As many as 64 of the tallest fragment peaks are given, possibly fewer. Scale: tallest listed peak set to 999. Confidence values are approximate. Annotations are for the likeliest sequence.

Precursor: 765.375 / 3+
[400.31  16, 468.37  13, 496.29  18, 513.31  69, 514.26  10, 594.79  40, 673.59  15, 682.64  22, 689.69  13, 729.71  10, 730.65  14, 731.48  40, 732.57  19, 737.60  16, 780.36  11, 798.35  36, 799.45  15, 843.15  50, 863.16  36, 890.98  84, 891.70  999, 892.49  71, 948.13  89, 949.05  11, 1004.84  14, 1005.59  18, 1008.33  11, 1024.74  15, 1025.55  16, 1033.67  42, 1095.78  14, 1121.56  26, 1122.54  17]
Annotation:
m/z 843.15: y14 2+
m/z 891.70: y15 2+ +P
m/z 594.79: y15 3+
m/z 948.13: y16 2+ +L
m/z 1033.67: y18 2+ +GN
m/z 513.31: b5
m/z 514.26: b5 isotope
ID: DLGNLPPNLC[+57.0215]HPSYLAE[+57.0215]QAK
Estimated probability: 0.20
Also possible: DLGNLPPNLC[+57.0215]H[+57.0215]PSYLAEQAK [0.15]
The doubt is over which residue is modified.

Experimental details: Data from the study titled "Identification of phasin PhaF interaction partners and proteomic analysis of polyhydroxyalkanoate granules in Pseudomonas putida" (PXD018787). The sample originates from Pseudomonas putida KT2440. Sample conditions: strain: KT2440; material: PHA granules; medium: M63 nitrogen-limited minimal medium with 15 mM sodium octanoate; time: 24 hours; extract: sucrose gradient granule isolation. The sample was digested using trypsin. The peptide ions were fragmented by CID; the mass spectrometer was LTQ Orbitrap Velos. Expect fragment mass errors of up to 0.5 m/z.